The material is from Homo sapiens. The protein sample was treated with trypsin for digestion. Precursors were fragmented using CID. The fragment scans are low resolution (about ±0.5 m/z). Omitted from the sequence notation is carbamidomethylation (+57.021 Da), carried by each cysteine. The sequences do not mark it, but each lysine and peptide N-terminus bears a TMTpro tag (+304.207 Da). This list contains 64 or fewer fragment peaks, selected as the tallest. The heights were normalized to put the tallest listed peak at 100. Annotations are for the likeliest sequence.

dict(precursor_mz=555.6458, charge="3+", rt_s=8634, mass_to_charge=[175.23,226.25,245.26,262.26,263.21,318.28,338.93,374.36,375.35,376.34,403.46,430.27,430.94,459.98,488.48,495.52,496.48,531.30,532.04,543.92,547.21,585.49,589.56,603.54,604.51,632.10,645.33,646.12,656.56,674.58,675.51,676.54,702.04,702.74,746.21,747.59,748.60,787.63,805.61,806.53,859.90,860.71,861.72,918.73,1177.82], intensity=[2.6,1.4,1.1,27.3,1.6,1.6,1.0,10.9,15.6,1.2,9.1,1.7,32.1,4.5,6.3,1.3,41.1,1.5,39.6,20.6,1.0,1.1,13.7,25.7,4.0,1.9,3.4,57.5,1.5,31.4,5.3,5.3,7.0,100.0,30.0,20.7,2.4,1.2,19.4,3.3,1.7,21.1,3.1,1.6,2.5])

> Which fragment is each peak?
175.23 -> y1 +R, 262.26 -> y2 +S, 375.35 -> y3 +L, 488.48 -> y4 +I, 603.54 -> y5 +D, 674.58 -> y6 +A, 805.61 -> y7 +M, 403.46 -> y7^2, 918.73 -> y8 +L, 459.98 -> y8^2, 676.54 -> b3 +LEE, 747.59 -> b4 +A, 374.36 -> b4^2, 860.71 -> b5 +L, 430.94 -> b5^2, 496.48 -> b6^2 +M, 532.04 -> b7^2 +A, 1177.82 -> b8 +D, 589.56 -> b8^2, 646.12 -> b9^2 +I, 702.74 -> b10^2 +L, 746.21 -> b11^2 +S, 376.34 -> y3 M+1, 604.51 -> y5 M+1, 675.51 -> y6 M+1, 748.60 -> b4 M+1, 806.53 -> y7 M+1, 861.72 -> b5 M+1

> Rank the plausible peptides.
{"LEEALMADILSR": "99%"}

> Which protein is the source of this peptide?
Methyl-CpG-binding domain protein 2 (MBD2, Q9UBB5), residues 383 to 394.